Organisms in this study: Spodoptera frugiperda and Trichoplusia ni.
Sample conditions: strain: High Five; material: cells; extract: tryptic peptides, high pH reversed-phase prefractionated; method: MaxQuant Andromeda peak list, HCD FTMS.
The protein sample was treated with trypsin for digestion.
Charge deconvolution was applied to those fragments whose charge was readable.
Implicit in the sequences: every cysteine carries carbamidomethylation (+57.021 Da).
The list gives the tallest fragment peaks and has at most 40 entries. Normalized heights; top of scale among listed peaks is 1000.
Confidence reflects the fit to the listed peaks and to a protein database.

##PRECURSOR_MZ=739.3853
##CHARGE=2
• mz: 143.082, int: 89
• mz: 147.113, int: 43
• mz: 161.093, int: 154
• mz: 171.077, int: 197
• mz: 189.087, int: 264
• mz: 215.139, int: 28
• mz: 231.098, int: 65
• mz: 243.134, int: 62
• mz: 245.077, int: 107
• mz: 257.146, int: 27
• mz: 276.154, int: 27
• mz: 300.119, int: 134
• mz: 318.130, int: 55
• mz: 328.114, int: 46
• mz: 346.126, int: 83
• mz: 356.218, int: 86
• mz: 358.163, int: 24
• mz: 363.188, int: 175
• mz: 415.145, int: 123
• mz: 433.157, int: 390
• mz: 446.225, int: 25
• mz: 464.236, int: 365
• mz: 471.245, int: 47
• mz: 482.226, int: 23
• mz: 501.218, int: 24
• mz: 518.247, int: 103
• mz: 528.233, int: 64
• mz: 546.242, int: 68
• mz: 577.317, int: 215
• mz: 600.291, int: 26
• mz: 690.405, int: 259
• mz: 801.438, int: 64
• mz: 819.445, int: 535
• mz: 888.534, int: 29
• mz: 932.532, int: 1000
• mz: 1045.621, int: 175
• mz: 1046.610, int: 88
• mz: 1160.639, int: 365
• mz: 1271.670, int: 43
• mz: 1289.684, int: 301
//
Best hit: STEDILELLTSEK, almost certain, 99%
Molecular formula: C63H108N14O26
Theoretical neutral mass: 1476.7559 Da
Intensity explained: 95%
Protein match: Zinc finger protein 300-like isoform X1 (LOC113497398, A0A7E5VWT2)
Protein positions: 672-684
Precursor neutral mass: 1476.756 Da
Matched peaks: y1 (147.11) | a2 (161.09) | b2-H2O (171.08) | b2 (189.09) | internal LT (215.14) | internal TE (231.10) | internal LE (243.13) | internal ED (245.08) | y2 (276.15) | b3-H2O (300.12) | b3 (318.13) | internal TED-H2O (328.11) | internal TED (346.13) | internal ILE (356.22) | internal EDI (358.16) | y3 (363.19) | b4-H2O (415.15) | b4 (433.16) | y4-H2O (446.23) | y4 (464.24) | internal EDIL (471.25) | a5 (518.25) | b5-H2O (528.23) | b5 (546.24) | y5 (577.32) | y6 (690.41) | y7-H2O (801.44) | y7 (819.45) | y8 (932.53) | y9 (1045.62) | y10 (1160.64) | y11-H2O (1271.67) | y11 (1289.68)